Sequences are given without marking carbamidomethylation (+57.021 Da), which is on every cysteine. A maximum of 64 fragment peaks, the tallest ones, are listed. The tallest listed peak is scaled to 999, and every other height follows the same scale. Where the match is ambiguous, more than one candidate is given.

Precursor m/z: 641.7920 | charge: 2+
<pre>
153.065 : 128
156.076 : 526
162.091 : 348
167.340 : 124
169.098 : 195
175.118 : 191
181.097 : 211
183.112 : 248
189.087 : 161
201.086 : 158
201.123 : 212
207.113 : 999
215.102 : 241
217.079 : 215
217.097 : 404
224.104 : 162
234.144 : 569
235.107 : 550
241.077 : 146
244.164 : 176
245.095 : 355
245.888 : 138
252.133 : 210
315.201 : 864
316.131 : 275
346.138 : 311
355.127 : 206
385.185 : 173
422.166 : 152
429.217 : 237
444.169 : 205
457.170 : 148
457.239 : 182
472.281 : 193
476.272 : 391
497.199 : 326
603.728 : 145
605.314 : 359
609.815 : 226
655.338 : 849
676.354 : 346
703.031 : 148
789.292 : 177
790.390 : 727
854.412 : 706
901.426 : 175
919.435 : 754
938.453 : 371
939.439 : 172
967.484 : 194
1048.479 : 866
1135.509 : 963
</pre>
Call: FSEENAEEISK
Probability correct: 99%
Monoisotopic mass: 1281.5725 Da; Mass error: -2.4 ppm; Intensity explained: 49%; Backbone bonds with an ion: 8 of 10; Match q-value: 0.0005; Residues whose order the peaks leave open: E8-I9, S10-K11
Peak annotations: int(IS-H2O) 183.112, int(SE-CO) 189.087, int(AE) 201.086, int(IS) 201.123, a(2) 207.113, int(SE) 217.079, b(2)-H2O 217.097, y(2) 234.144, b(2) 235.107, b(3)-H2O 346.138, int(EENA) 444.169, y(4) 476.272, y(5) 605.314, y(6) 676.354, y(7) 790.390, y(8)-H2O 901.426, y(8) 919.435, y(9) 1048.479, y(10) 1135.509

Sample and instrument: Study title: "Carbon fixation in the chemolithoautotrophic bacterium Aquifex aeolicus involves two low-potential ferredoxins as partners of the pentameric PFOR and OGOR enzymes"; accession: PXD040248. This sample is of Aquifex aeolicus origin. Sample details: strain: VF5; material: cells; medium: SME mineral medium with thiosulfate under H2/CO2; time: late exponential phase; extract: total protein extract (5% SDS), S-Trap digestion. The proteins were cleaved with trypsin. Spectra were acquired by HCD fragmentation; the instrument was Q Exactive.